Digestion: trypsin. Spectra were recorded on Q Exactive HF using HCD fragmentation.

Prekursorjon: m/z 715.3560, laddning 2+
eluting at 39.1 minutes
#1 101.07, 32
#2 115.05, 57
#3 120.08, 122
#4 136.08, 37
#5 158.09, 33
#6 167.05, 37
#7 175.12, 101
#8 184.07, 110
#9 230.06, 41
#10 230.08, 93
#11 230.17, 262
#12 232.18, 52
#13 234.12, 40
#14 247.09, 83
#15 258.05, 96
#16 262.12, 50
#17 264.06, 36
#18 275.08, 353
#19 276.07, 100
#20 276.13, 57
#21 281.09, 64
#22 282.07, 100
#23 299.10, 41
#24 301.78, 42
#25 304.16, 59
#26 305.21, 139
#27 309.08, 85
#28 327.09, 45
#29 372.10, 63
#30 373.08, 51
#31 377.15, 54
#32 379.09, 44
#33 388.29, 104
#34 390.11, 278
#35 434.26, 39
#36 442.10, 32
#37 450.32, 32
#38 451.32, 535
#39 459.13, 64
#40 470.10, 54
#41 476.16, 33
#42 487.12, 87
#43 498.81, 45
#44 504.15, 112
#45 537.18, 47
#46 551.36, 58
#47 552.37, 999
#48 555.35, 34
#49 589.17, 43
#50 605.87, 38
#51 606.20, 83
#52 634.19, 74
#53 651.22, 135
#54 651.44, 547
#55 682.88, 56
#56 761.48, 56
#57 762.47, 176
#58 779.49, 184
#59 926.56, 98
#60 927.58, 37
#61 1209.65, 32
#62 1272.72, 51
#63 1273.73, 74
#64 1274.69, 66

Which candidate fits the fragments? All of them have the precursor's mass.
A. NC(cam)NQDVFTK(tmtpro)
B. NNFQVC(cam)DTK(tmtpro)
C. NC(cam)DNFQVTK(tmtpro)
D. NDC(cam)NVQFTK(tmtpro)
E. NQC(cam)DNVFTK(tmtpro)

C: NC(cam)DNFQVTK(tmtpro).

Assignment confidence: 0.99
Assigned peaks:
451.32 → y1
552.37 → y2
651.44 → y3
779.49 → y4
926.56 → y5
275.08 → b2
390.11 → b3
504.15 → b4
651.22 → b5
761.48 → y4-H2O
762.47 → y4-NH3
258.05 → b2-NH3
372.10 → b3-H2O
373.08 → b3-NH3
487.12 → b4-NH3
634.19 → b5-NH3
247.09 → a2
476.16 → a4
230.08 → internal DN
234.12 → internal NF-CO
262.12 → internal NF
276.07 → internal C(cam)D
276.13 → internal FQ
377.15 → internal DNF
537.18 → internal C(cam)DNF
101.07 → Q immonium
120.08 → F immonium
305.21 → tag ion